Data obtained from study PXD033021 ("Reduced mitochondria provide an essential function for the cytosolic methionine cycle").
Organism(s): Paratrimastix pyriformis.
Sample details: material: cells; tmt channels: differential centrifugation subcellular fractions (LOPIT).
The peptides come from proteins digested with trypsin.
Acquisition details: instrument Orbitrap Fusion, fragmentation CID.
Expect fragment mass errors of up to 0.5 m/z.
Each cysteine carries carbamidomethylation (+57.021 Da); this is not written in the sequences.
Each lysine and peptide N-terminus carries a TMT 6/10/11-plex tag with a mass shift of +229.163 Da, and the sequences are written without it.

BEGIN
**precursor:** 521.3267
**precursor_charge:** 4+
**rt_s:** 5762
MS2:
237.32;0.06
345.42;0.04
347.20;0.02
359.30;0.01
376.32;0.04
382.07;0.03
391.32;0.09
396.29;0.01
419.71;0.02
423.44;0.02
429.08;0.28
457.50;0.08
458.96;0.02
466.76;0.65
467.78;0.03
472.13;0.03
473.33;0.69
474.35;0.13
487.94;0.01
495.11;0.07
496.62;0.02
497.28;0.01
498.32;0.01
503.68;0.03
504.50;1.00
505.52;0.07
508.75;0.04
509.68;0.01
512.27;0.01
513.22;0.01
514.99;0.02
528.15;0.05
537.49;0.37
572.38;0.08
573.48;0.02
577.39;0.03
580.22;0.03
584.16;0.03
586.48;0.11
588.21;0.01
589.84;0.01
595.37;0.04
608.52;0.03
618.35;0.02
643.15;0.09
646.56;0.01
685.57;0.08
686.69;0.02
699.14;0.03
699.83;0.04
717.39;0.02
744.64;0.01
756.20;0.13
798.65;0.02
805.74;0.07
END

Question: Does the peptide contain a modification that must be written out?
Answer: Modifications to report: none.

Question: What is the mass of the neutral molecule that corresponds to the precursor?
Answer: Using (m/z − 1.00728) × 4, the mass is 2081.278 Da.

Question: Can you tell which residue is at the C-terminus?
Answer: Lysine (K)

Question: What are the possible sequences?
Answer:
- DIHPVAATHIILVPK | 0.99

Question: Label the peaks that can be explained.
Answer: {"237.32": "y2++", "376.32": "y1", "391.32": "b9+++", "429.08": "b10+++", "473.33": "y2", "474.35": "y2 iso1", "504.50": "b12+++", "537.49": "b13+++", "572.38": "y3", "573.48": "y3 iso1", "586.48": "b9++", "595.37": "b3", "643.15": "b10++", "685.57": "y4", "686.69": "y4 iso1", "756.20": "b12++", "798.65": "y5", "805.74": "b13++"}

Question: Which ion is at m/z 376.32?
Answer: For m/z 376.32, the assignment is y1: the last residue (K), charge 1+.